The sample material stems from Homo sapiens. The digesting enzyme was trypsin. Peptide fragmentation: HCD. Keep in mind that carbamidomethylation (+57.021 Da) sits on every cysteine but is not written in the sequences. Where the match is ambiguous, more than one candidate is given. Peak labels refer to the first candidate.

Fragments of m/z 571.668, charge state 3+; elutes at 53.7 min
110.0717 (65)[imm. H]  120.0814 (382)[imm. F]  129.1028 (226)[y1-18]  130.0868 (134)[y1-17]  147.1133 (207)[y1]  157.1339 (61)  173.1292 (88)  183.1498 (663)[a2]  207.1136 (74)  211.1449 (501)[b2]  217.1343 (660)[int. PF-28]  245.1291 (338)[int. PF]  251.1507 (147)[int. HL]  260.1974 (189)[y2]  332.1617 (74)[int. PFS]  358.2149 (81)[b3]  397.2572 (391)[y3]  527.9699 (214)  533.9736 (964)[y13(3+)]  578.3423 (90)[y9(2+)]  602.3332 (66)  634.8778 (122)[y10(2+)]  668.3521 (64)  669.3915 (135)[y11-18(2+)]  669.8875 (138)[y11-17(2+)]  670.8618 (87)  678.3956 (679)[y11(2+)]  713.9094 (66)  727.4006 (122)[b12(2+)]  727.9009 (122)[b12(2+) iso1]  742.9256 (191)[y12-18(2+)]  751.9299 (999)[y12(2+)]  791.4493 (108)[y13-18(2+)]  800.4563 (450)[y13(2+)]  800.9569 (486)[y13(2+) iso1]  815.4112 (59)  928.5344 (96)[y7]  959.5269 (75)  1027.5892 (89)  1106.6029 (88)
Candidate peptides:
- LPFSLQVFLRDHLK - 0.99
Modifications: none; Share of listed intensity explained: 89%; Source protein: Volume-regulated anion channel subunit LRRC8E (LRRC8E, Q6NSJ5); Protein's organism: Homo sapiens; Precursor neutral mass: 1711.982 Da; Residues the ladder does not order: Q6-V7, F8-D11